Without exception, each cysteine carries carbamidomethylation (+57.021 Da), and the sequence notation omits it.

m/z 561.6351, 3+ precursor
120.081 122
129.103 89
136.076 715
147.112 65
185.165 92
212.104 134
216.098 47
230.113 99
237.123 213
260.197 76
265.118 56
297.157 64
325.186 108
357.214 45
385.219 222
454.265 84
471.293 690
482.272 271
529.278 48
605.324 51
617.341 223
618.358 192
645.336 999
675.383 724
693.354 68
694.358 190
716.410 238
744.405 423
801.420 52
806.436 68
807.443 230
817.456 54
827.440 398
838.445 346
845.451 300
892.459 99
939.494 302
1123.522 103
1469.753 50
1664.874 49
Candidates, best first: {"RVEPYVTYGFPNLK": "99%"}
PTMs: none
Mass error: +0.4 ppm
Share of listed intensity explained: 84%
Bond coverage: 10 of 13
From protein: Large ribosomal subunit protein uL30y (RPL7B, P60040)
Position in protein: 129-142
Organism: Arabidopsis thaliana
Precursor neutral mass: 1681.883 Da
Residues whose order the peaks leave open: R1-E3, P11-N12
Peak assignments:
120.081 122 <F immonium>
129.103 89 <y1-H2O+>
136.076 715 <Y immonium>
147.112 65 <y1+>
185.165 92 <unknown>
212.104 134 <internal PN>
216.098 47 <unknown>
230.113 99 <unknown>
237.123 213 <internal TY-CO>
260.197 76 <y2+>
265.118 56 <internal TY>
297.157 64 <unknown>
325.186 108 <internal PNL>
357.214 45 <y3-NH3+>
385.219 222 <b3+>
454.265 84 <y4-NH3+>
471.293 690 <y4+>
482.272 271 <b4+>
529.278 48 <unknown>
605.324 51 <unknown>
617.341 223 <a5+>
618.358 192 <y5+>
645.336 999 <b5+>
675.383 724 <y6+>
693.354 68 <unknown>
694.358 190 <unknown>
716.410 238 <a6+>
744.405 423 <b6+>
801.420 52 <unknown>
806.436 68 <unknown>
807.443 230 <unknown>
817.456 54 <a7+>
827.440 398 <b7-H2O+>
838.445 346 <y7+>
845.451 300 <b7+>
892.459 99 <unknown>
939.494 302 <y8+>
1123.522 103 <unknown>
1469.753 50 <unknown>
1664.874 49 <unknown>

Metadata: Sampled organism(s): Arabidopsis thaliana. The sample: strain: Col-0; material: root; treatment: biotin 150 µM, 1 h; extract: streptavidin pull-down of biotinylated proteins. Enzyme: trypsin. For these measurements the instrument was Q Exactive HF. Multiply charged fragments may be listed at their singly charged m/z, since the data were charge-deconvoluted.